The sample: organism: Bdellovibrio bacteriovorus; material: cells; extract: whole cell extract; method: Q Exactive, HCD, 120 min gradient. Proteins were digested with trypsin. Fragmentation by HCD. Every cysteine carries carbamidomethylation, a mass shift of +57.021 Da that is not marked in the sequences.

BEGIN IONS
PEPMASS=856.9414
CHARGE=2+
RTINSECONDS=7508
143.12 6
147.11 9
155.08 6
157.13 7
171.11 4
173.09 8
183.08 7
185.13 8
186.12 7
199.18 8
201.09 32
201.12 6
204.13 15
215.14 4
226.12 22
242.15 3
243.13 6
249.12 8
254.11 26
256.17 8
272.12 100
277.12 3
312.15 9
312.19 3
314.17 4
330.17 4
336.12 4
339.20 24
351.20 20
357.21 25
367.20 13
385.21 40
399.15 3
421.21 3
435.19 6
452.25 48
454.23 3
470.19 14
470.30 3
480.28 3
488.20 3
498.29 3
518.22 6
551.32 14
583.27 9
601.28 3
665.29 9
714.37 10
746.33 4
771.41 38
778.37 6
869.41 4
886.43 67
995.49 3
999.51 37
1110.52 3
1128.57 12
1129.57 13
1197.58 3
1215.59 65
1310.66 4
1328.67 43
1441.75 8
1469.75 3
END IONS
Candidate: EAAIISEIDGYVTFGK
Chance of being right: 99%
Formula: C78H121N17O26
Calculated monoisotopic mass: 1711.8669 Da
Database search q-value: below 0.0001
Neutral mass: 1711.868 Da
Residues whose order the peaks leave open: E1-A2
Assignments:
147.11  y(1)
157.13  internal-AI-CO
173.09  a(2)
183.08  b(2)-H2O
185.13  internal-AI
186.12  y(2)-H2O
201.09  b(2)
201.12  internal-IS
204.13  y(2)
215.14  internal-EI-CO
243.13  internal-EI
249.12  internal-TF
254.11  b(3)-H2O
256.17  internal-AAI
272.12  b(3)
312.15  internal-ISE-H2O
330.17  internal-ISE
336.12  internal-DGY
351.20  y(3)
357.21  a(4)
367.20  b(4)-H2O
385.21  b(4)
421.21  internal-GYVT
452.25  y(4)
470.30  a(5)
480.28  b(5)-H2O
498.29  b(5)
551.32  y(5)
714.37  b(7)
771.41  y(7)
869.41  y(8)-NH3
886.43  y(8)
999.51  b(10)
1128.57  y(10)
1129.57  y(10) isotope
1197.58  y(11)-H2O
1215.59  y(11)
1310.66  y(12)-H2O
1328.67  y(12)
1441.75  y(13)